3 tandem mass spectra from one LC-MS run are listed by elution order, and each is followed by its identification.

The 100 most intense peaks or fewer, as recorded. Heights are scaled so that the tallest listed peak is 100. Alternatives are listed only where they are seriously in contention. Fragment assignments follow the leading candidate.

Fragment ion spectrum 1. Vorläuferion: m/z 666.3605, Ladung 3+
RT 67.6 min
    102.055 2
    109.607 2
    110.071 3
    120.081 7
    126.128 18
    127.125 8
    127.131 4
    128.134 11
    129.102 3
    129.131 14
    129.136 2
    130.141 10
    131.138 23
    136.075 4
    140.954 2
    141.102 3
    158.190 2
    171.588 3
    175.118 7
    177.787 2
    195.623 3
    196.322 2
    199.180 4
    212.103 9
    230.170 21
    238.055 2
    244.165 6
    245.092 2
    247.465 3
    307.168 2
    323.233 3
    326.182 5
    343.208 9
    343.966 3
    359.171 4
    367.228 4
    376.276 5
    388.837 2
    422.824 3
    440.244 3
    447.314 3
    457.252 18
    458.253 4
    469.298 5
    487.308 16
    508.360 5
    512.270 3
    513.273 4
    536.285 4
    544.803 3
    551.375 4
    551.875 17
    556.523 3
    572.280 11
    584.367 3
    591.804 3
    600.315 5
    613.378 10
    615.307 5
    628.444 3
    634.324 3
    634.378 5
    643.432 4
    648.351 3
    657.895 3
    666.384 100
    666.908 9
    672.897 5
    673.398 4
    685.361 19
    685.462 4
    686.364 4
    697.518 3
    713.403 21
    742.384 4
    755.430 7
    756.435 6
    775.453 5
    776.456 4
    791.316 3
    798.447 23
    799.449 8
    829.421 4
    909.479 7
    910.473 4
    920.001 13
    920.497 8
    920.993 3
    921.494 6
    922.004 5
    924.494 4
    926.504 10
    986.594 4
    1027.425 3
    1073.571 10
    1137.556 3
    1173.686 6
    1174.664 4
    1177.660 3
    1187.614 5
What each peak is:
102.055 imm. E
120.081 imm. F
126.128 reporter ion
127.125 reporter ion
127.131 reporter ion
128.134 reporter ion
129.131 reporter ion
129.136 reporter ion
130.141 reporter ion
131.138 reporter ion
175.118 y1
212.103 internal PN
230.170 intact tag
326.182 y3-NH3
343.208 y3
359.171 internal PNF
457.252 y4
458.253 y4 isotope
469.298 b2-H2O
487.308 b2
536.285 b7(2+)
572.280 y5
584.367 b3
591.804 b8-NH3(2+)
600.315 b8(2+)
634.324 y11-NH3(2+)
648.351 b9-NH3(2+)
685.361 y6
686.364 y6 isotope
713.403 b4
798.447 y7
799.449 y7 isotope
909.479 y8-NH3
924.494 b6
926.504 y8
1073.571 y9
1187.614 y10
Possible sequences:
1) K[TMT6plex]EPEPNFQLLDNPAR (98%)

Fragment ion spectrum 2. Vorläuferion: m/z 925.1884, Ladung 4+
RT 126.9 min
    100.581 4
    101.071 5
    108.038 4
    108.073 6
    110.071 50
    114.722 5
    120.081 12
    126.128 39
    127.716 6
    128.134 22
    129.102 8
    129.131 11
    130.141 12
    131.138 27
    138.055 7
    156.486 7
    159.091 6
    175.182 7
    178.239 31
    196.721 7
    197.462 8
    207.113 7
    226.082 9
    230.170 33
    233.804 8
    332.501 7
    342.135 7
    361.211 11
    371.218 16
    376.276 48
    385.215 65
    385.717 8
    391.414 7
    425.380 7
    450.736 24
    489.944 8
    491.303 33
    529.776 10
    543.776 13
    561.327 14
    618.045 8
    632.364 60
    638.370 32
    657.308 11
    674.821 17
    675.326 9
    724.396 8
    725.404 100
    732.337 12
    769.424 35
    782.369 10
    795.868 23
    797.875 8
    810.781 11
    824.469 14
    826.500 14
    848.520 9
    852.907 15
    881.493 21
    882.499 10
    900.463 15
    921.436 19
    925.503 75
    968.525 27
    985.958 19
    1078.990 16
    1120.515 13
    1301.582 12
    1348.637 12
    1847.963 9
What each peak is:
101.071 imm. Q
110.071 imm. H
120.081 imm. F
126.128 reporter ion
128.134 reporter ion
129.131 reporter ion
130.141 reporter ion
131.138 reporter ion
159.091 imm. W
230.170 intact tag
361.211 b1
376.276 y1
385.215 b5(2+)
385.717 b5(2+) isotope
450.736 b6(2+)
491.303 y2
543.776 b7(2+)
561.327 b3
632.364 b4
638.370 y3
674.821 b9(2+)
675.326 b9(2+) isotope
725.404 y4
732.337 b10(2+)
769.424 b5
824.469 y5
852.907 b12(2+)
881.493 y6
882.499 y6 isotope
900.463 b6
921.436 b13(2+)
968.525 y7
985.958 b14(2+)
1078.990 b16(2+)
1120.515 b17-H2O(2+)
1301.582 b20(2+)
1348.637 b9
Possible sequences:
1) [TMT6plex]-MTVAHMWFDN[Deamidated]QIHEADTTENQSGVSFDK[TMT6plex] (95%)

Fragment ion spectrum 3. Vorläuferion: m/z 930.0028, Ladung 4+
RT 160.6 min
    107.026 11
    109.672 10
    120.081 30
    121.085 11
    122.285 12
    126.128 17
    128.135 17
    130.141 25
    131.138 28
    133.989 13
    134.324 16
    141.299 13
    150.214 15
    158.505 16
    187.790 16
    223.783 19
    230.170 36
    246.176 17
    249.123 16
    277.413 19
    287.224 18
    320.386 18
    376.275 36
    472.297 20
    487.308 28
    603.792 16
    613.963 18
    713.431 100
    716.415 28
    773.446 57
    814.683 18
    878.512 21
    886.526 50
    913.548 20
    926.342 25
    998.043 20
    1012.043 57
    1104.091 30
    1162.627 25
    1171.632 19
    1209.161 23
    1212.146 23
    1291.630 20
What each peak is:
120.081 imm. F
126.128 reporter ion
128.135 reporter ion
130.141 reporter ion
131.138 reporter ion
230.170 intact tag
472.297 b2
487.308 internal EK[TMT6plex]
713.431 y7
716.415 b4
773.446 b5
886.526 b6
913.548 y9
1012.043 b13(2+)
1104.091 b15(2+)
1162.627 b8
1171.632 y11
1209.161 b17(2+)
1212.146 y20(2+)
Possible sequences:
1) [TMT6plex]-ELLMGIFEMGWEK[TMT6plex]PSPIQEESIPIALSGR at M+1 (90%)

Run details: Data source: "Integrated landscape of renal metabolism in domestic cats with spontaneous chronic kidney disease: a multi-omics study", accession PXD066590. Taxonomy: Felis catus. Sample details: material: kidney medulla. Proteins were cut into peptides with trypsin. Mass spectrometer used: Orbitrap Fusion Lumos.